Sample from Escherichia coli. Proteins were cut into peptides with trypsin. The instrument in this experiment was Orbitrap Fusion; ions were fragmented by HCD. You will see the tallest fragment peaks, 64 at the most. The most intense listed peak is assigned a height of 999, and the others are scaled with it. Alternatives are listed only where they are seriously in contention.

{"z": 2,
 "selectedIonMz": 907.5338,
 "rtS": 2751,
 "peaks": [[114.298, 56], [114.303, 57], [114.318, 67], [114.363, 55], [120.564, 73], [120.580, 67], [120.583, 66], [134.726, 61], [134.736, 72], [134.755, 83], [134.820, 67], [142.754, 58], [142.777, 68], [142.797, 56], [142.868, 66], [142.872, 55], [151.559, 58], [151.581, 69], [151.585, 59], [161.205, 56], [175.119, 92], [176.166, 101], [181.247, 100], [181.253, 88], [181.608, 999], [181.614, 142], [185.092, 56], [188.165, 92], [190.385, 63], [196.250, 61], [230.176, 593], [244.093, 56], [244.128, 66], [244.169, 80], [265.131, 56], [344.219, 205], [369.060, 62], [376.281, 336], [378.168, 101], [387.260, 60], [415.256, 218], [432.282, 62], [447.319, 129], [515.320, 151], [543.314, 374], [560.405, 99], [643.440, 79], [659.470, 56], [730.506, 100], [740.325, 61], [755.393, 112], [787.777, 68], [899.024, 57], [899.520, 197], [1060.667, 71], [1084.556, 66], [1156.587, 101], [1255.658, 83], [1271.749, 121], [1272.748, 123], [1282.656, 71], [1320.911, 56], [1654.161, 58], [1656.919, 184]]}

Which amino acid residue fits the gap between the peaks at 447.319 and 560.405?
The two peaks differ by 113.086; this matches leucine or isoleucine (L/I), residue mass 113.084.

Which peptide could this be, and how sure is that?
(+229.16)-NAQPDTLDAVLAK(+229.16)
P(correct): 0.99

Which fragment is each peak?
  344.219 b1
  376.281 y1
  387.260 a2
  415.256 b2
  447.319 y2
  515.320 a3
  543.314 b3
  560.405 y3
  659.470 y4
  730.506 y5
  755.393 b5
  899.024 parent-17^2+
  1084.556 b8
  1271.749 y10
  1272.748 y10 isotope

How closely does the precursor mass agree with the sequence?
+9.9 ppm, based on a calculated m/z of 907.5248.